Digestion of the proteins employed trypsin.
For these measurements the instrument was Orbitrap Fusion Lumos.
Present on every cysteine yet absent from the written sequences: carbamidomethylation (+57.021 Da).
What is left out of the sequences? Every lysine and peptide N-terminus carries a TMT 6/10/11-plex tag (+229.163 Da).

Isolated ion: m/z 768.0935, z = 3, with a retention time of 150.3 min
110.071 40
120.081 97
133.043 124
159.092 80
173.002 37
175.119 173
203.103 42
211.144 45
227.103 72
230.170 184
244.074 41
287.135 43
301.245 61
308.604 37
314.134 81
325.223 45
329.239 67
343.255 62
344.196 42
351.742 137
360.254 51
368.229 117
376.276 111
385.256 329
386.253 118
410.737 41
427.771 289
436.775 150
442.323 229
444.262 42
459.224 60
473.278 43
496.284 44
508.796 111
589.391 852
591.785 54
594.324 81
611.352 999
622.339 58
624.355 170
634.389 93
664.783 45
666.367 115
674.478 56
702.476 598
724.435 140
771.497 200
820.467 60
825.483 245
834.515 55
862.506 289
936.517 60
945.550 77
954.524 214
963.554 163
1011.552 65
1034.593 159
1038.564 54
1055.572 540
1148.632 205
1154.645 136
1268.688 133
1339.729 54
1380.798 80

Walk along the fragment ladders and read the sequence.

The precursor is at m/z 768.0935, its charge is 3+, and its neutral mass is 2301.259 Da.

In the y series, reading runs from the C-terminus and begins at water plus a proton (19.018):
y1 175.119: +156.101 = R
y3 385.256: +210.137 = maybe L/I + P; order not shown
y5 611.352: +226.096 = maybe E + P; order not shown
y6 724.435: +113.083 = L/I
y7 825.483: +101.048 = T
y8 954.524: +129.041 = E
y9 1055.572: +101.048 = T
y10 1154.645: +99.073 = V
y11 1268.688: +114.043 = N
y12 1339.729: +71.041 = A
The whole peptide (MH+) lies 962.54 above the last y ion, matching unidentified residues

b ladder, starting at 1.007 for a proton, read from the N-terminus:
b1 329.239: +328.232 = V with the terminal +229.16
b2 442.323: +113.084 = L/I
b3 589.391: +147.068 = F
b4 702.476: +113.085 = L/I
b5 862.506: +160.030 = C(+57.02)
b6 963.554: +101.048 = T
b7 1034.593: +71.039 = A
b8 1148.632: +114.039 = N

That gives VLFLCTANVTETL(226.096 Da)(210.137 Da)R; these steps do not settle the rest. Leu and Ile weigh the same, so both are written L.

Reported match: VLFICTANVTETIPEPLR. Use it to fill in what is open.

226.096 = PE (calculated 226.095)
210.137 = PL (calculated 210.137)
The whole peptide comes to 2301.261 Da, against 2301.259 measured.

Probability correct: 99%
Ions assigned: 120.081 is immonium F | 133.043 is immonium C(cam) | 175.119 is y1 | 211.144 is int IP | 227.103 is int PE | 230.170 is cleaved tag | 287.135 is int TAN | 301.245 is a1 | 329.239 is b1 | 368.229 is y3-NH3 | 385.256 is y3 | 442.323 is b2 | 496.284 is y4-H2O | 589.391 is b3 | 594.324 is y5-NH3 | 611.352 is y5 | 674.478 is a4 | 702.476 is b4 | 724.435 is y6 | 825.483 is y7 | 834.515 is a5 | 862.506 is b5 | 936.517 is y8-H2O | 945.550 is b6-H2O | 954.524 is y8 | 963.554 is b6 | 1034.593 is b7 | 1055.572 is y9 | 1148.632 is b8 | 1154.645 is y10 | 1268.688 is y11 | 1339.729 is y12